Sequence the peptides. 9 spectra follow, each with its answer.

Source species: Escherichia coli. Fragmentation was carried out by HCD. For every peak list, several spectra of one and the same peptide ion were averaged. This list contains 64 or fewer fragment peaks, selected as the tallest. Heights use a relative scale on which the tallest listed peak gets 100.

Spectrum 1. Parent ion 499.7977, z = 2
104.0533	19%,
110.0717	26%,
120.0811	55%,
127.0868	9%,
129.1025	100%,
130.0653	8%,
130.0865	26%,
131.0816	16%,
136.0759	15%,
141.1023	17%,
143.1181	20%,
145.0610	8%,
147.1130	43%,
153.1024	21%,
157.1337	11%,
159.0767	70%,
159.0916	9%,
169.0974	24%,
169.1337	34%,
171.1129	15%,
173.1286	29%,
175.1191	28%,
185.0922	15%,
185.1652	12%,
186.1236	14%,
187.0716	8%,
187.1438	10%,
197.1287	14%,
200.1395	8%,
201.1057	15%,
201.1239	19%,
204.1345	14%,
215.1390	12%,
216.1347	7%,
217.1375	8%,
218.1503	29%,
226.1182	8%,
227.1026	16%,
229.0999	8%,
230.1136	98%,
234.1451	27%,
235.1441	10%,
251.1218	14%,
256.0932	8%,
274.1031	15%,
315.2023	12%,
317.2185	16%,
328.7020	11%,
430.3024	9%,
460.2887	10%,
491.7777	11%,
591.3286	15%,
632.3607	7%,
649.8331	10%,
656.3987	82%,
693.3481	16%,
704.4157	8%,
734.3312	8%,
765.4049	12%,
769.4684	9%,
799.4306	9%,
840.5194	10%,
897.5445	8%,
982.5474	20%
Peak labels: 147.1130 is y1 | 204.1345 is y2 | 317.2185 is y3 | 430.3024 is y4 | 656.3987 is y6 | 328.7020 is y6^2 | 840.5194 is y8 | 897.5445 is y9 | 159.0767 is b2 | 230.1136 is b3 | 129.1025 is y1-H2O | 130.0865 is y1-NH3 | 186.1236 is y2-H2O | 131.0816 is a2
Peptide: TGALPEIIGK (almost certain, 99%)
PTMs: none
Bonds covered: 8 of 9

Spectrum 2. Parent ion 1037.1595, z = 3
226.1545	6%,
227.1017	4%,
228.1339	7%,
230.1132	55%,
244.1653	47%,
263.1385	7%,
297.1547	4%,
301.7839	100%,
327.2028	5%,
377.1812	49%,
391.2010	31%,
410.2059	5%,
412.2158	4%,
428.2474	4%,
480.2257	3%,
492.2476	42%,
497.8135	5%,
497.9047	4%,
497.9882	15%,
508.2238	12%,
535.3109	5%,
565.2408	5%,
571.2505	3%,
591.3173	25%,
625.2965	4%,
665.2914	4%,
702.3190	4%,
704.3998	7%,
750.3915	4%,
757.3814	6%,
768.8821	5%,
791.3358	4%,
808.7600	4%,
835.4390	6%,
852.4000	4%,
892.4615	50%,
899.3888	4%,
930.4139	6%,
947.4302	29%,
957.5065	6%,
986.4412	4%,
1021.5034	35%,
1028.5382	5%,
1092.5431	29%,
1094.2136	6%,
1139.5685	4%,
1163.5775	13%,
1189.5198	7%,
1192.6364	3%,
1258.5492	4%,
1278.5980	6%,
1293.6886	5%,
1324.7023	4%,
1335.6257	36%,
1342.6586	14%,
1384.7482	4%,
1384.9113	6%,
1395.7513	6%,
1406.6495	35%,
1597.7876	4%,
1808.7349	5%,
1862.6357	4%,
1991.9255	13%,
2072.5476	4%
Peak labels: 244.1653 is y2 | 391.2010 is y3 | 492.2476 is y4 | 591.3173 is y5 | 704.3998 is y6 | 835.4390 is y7 | 892.4615 is y8 | 1021.5034 is y9 | 1092.5431 is y10 | 1163.5775 is y11 | 1278.5980 is y12 | 1335.6257 is y13 | 1406.6495 is y14 | 230.1132 is b2 | 377.1812 is b3 | 508.2238 is b4 | 565.2408 is b5 | 791.3358 is b7 | 947.4302 is b9 | 1189.5198 is b12 | 226.1545 is y2-H2O | 327.2028 is y3-CH4SO | 428.2474 is y4-CH4SO | 957.5065 is y9-CH4SO | 1028.5382 is y10-CH4SO | 1342.6586 is y14-CH4SO | 852.4000 is y17-NH3^2 | 986.4412 is b10-H2O | 1258.5492 is b13-H2O | 480.2257 is a4 | 227.1017 is int PE | 228.1339 is int NI
Peptide: TQFMGPEGVGNASLSNIAGDAAEGMLVTM[Oxidation]PK (almost certain, 99%)
PTMs: oxidation on M29
Bonds covered: 20 of 30
Taxon: Escherichia coli

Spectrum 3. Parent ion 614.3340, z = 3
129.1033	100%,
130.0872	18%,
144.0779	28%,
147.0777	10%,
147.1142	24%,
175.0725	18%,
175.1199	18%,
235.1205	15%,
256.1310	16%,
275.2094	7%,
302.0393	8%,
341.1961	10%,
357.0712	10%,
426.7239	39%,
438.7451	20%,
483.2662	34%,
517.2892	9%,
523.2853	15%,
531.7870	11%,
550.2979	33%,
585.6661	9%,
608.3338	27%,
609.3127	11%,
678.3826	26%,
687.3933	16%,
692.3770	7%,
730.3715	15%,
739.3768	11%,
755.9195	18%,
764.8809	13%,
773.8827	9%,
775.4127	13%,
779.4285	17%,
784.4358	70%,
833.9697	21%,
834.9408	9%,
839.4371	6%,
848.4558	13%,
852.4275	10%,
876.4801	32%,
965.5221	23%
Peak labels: 147.1142 is y1 | 275.2094 is y2 | 678.3826 is y7 | 779.4285 is y8 | 876.4801 is y9 | 438.7451 is y9^2 | 687.3933 is y13^2 | 755.9195 is y14^2 | 784.4358 is y15^2 | 833.9697 is y16^2 | 175.0725 is b2 | 852.4275 is b8 | 426.7239 is b8^2 | 965.5221 is b9 | 483.2662 is b9^2 | 531.7870 is b10^2 | 129.1033 is y1-H2O | 130.0872 is y1-NH3 | 256.1310 is b3-H2O | 523.2853 is b10-NH3^2 | 739.3768 is b15-H2O^2 | 839.4371 is b17-NH3^2 | 147.0777 is a2 | 608.3338 is prec-H2O^3
Peptide: SSVGHIRDLPTSGSTAKK (almost certain, 99%)
PTMs: none
Bonds covered: 10 of 17

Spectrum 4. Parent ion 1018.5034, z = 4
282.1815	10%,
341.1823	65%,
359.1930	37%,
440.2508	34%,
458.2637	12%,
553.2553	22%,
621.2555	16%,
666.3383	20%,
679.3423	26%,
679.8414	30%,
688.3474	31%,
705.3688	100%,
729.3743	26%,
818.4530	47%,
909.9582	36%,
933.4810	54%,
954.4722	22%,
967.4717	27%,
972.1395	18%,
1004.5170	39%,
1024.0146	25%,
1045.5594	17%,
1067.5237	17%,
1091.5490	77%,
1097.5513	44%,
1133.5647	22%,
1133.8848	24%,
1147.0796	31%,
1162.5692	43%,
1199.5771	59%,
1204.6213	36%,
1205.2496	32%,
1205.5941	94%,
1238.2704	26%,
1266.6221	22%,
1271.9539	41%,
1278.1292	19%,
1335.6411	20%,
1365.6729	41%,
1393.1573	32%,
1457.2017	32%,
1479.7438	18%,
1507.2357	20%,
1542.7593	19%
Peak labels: 553.2553 is y4 | 666.3383 is y5 | 909.9582 is y15^2 | 967.4717 is y16^2 | 1024.0146 is y17^2 | 1097.5513 is y18^2 | 1147.0796 is y19^2 | 1278.1292 is y21^2 | 1335.6411 is y22^2 | 1393.1573 is y23^2 | 1457.2017 is y24^2 | 1133.5647 is y29^3 | 1162.5692 is y30^3 | 1205.2496 is y31^3 | 1238.2704 is y32^3 | 1271.9539 is y33^3 | 359.1930 is b4 | 458.2637 is b5 | 341.1823 is b4-H2O | 440.2508 is b5-H2O | 1133.8848 is y29^3 isotope | 1205.5941 is y31^3 isotope
Peptide: TGVTVQSSLDAVKDDFDVFIDFTRPEGTLNHLAFC[Carbamidomethyl]R (highly likely, 90%)
PTMs: carbamidomethylation on C35
Bonds covered: 16 of 35
Taxon: Escherichia coli

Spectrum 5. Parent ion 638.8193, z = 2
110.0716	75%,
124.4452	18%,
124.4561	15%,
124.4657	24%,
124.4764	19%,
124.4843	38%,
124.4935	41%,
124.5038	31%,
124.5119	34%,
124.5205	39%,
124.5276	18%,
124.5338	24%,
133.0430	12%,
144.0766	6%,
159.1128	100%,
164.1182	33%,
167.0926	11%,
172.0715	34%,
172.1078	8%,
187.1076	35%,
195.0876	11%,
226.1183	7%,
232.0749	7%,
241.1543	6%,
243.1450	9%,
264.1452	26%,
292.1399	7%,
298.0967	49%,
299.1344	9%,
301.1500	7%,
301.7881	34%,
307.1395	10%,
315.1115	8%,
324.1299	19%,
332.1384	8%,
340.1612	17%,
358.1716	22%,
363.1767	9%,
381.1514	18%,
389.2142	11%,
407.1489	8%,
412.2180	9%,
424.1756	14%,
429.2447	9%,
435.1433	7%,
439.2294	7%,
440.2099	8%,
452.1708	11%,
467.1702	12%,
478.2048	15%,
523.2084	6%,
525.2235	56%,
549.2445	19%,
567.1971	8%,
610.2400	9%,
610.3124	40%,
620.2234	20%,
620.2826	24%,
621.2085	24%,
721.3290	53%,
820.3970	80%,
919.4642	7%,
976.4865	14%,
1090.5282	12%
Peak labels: 389.2142 is y3 | 549.2445 is y4 | 620.2826 is y5 | 721.3290 is y6 | 820.3970 is y7 | 919.4642 is y8 | 976.4865 is y9 | 1090.5282 is y10 | 187.1076 is b2 | 301.1500 is b3 | 358.1716 is b4 | 340.1612 is b4-H2O | 439.2294 is b5-H2O | 440.2099 is b5-NH3 | 159.1128 is a2 | 133.0430 is imm(C(cam))
Peptide: SVNGVVTAC[Carbamidomethyl]NQK (almost certain, 99%)
PTMs: carbamidomethylation on C9
Bonds covered: 8 of 11
Taxon: Escherichia coli

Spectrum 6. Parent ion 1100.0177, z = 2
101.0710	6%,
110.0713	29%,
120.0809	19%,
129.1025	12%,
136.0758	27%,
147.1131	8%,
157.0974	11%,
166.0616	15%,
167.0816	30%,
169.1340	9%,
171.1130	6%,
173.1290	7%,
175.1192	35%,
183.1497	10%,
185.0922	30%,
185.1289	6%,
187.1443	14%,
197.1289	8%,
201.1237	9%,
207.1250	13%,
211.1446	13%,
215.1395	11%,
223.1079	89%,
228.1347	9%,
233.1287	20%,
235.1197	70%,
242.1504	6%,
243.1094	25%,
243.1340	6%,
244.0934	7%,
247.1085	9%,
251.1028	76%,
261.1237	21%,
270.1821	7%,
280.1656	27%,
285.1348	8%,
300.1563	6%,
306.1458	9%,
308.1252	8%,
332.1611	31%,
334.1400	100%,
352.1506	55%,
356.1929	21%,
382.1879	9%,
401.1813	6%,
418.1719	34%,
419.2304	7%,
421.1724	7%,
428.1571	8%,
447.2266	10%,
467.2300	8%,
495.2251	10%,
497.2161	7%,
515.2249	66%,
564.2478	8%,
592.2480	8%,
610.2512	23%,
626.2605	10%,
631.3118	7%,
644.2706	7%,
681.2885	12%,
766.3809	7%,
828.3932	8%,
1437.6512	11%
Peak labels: 418.1719 is y3 | 515.2249 is y4 | 644.2706 is y5 | 828.3932 is y7 | 251.1028 is b2 | 352.1506 is b3 | 497.2161 is y4-H2O | 626.2605 is y5-H2O | 334.1400 is b3-H2O | 447.2266 is b4-H2O | 631.3118 is b6-H2O | 223.1079 is a2 | 157.0974 is int PS-CO | 167.0816 is int PS-H2O | 173.1290 is int SL-CO | 183.1497 is int LP-CO | 185.0922 is int PS | 185.1289 is int AL | 187.1443 is int TL-CO | 197.1289 is int TL-H2O | 201.1237 is int SL | 207.1250 is int PH-CO | 211.1446 is int LP | 215.1395 is int TL | 233.1287 is int PY-CO | 235.1197 is int PH | 243.1340 is int LE | 261.1237 is int PY | 285.1348 is int HF | 300.1563 is int DAL | 332.1611 is int PYA | 382.1879 is int PHF | 421.1724 is int AYDA | 495.2251 is int PYAY | 610.2512 is int PYAYD | 681.2885 is int PYAYDA | 110.0713 is imm(H) | 120.0809 is imm(F) | 136.0758 is imm(Y)
Peptide: SYTLPSLPYAYDALEPHFD (highly likely, 90%)
PTMs: none
Bonds covered: 6 of 18
Taxon: Escherichia coli

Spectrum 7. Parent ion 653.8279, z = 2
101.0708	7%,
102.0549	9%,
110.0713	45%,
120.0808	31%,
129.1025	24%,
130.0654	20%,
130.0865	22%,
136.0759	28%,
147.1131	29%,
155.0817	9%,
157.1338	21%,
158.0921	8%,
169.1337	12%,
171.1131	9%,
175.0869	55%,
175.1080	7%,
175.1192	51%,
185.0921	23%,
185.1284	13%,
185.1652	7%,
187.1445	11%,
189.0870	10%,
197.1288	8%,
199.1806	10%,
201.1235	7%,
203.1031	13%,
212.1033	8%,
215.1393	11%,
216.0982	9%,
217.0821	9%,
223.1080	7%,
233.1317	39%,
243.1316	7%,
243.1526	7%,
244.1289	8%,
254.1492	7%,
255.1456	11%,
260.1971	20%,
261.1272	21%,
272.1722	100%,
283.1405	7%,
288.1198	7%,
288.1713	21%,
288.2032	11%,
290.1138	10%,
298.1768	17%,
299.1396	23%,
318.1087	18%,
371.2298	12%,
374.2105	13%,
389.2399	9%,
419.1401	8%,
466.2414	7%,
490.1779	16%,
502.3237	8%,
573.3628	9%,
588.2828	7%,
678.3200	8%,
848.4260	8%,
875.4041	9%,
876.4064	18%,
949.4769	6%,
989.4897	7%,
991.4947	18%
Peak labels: 147.1131 is y1 | 217.0821 is b2 | 419.1401 is b4 | 490.1779 is b5 | 129.1025 is y1-H2O | 130.0865 is y1-NH3 | 189.0870 is a2
Peptide: TDSDALVLSSNGK (highly likely, 90%)
PTMs: none
Bonds covered: 4 of 12

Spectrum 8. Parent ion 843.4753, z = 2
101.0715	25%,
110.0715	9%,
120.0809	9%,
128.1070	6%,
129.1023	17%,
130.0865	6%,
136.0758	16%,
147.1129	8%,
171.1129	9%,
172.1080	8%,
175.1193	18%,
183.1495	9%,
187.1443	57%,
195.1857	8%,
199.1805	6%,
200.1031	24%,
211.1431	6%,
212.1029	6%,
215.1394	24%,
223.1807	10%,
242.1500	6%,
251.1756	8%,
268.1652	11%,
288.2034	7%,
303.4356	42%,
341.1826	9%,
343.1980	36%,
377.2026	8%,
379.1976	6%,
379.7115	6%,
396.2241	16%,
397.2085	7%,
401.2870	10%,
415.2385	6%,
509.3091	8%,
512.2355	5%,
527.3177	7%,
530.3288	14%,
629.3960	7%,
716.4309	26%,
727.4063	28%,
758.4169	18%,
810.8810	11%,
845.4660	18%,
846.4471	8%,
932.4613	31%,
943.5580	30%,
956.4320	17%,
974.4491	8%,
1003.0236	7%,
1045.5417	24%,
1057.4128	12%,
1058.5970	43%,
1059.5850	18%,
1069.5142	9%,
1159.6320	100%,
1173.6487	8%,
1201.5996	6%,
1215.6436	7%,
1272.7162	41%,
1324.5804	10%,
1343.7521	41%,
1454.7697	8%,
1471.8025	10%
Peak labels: 175.1193 is y1 | 288.2034 is y2 | 401.2870 is y3 | 530.3288 is y4 | 629.3960 is y5 | 716.4309 is y6 | 943.5580 is y8 | 1159.6320 is y10 | 1272.7162 is y11 | 1343.7521 is y12 | 1471.8025 is y13 | 215.1394 is b2 | 343.1980 is b3 | 527.3177 is b5 | 727.4063 is y13-H2O^2 | 396.2241 is b4-H2O | 397.2085 is b4-NH3 | 509.3091 is b5-H2O | 187.1443 is a2 | 172.1080 is int QA-CO | 200.1031 is int QA | 242.1500 is int IQ | 101.0715 is imm(Q)
Peptide: TIQALTDVQSVELLR (almost certain, 99%)
PTMs: none
Bonds covered: 11 of 14

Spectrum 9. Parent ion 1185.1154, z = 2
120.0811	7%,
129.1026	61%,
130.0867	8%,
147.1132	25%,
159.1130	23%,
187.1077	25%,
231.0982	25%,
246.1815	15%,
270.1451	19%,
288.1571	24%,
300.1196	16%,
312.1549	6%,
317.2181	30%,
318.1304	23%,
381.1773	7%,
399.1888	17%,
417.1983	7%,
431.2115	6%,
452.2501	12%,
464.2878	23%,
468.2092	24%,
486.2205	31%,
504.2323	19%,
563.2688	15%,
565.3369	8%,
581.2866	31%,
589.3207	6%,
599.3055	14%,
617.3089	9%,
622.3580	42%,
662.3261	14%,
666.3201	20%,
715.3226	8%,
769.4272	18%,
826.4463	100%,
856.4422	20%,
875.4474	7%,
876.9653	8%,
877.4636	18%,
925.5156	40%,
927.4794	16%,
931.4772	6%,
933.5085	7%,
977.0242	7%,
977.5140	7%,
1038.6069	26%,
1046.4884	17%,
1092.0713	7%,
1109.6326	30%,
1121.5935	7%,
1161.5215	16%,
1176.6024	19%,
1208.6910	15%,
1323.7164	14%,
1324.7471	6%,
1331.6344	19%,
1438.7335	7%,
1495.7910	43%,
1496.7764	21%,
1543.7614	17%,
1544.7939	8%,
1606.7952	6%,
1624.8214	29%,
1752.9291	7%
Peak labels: 147.1132 is y1 | 246.1815 is y2 | 317.2181 is y3 | 464.2878 is y4 | 565.3369 is y5 | 622.3580 is y6 | 769.4272 is y7 | 826.4463 is y8 | 925.5156 is y9 | 1038.6069 is y10 | 1109.6326 is y11 | 1208.6910 is y12 | 1323.7164 is y13 | 1495.7910 is y15 | 1624.8214 is y16 | 1752.9291 is y17 | 876.9653 is y17^2 | 933.5085 is y18^2 | 977.0242 is y19^2 | 1092.0713 is y21^2 | 187.1077 is b2 | 288.1571 is b3 | 417.1983 is b4 | 504.2323 is b5 | 617.3089 is b6 | 931.4772 is b9 | 1046.4884 is b10 | 1161.5215 is b11 | 1331.6344 is b13 | 666.3201 is b13^2 | 1543.7614 is b15 | 129.1026 is y1-H2O | 130.0867 is y1-NH3 | 1606.7952 is y16-H2O | 270.1451 is b3-H2O | 399.1888 is b4-H2O | 486.2205 is b5-H2O | 599.3055 is b6-H2O | 856.4422 is b8-H2O | 159.1130 is a2 | 589.3207 is a6 | 1176.6024 is prec-NH3^2 | 231.0982 is int TE | 300.1196 is int TES-H2O | 318.1304 is int TES | 431.2115 is int TESL | 120.0811 is imm(F) | 977.5140 is y19^2 isotope | 1496.7764 is y15 isotope
Peptide: SVTESLKEGDDVALVGFGTFAVK (almost certain, 99%)
PTMs: none
Bonds covered: 21 of 22
Taxon: Escherichia coli